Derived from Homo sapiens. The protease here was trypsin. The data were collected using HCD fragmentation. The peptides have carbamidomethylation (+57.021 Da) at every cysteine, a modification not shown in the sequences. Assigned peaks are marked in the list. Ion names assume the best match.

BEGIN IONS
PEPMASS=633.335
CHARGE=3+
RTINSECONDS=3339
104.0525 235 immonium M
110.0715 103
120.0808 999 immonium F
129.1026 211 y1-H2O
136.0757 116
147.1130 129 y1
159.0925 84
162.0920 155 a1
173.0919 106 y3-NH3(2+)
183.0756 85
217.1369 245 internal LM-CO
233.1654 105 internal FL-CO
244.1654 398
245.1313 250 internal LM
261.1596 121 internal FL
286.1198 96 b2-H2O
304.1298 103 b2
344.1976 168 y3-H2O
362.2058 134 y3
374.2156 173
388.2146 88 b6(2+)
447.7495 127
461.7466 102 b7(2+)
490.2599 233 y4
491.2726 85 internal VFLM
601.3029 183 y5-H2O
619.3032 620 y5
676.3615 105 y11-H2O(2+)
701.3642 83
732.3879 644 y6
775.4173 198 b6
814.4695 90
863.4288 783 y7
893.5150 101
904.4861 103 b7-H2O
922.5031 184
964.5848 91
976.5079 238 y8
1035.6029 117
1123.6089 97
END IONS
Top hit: [Acetyl]-FNKPFVFLMIEQNTK (0.99)
Mods: acetylation on the N-terminus | Formula: C90H136N20O23S | Calculated monoisotopic mass: 1896.9808 Da | Explained intensity: 78% | Bonds covered: 9 of 14 | Source protein: Alpha-1-antitrypsin (SERPINA1, P01009) | Order not fixed by the main ion series: F1-N2, K3-V6, N13-T14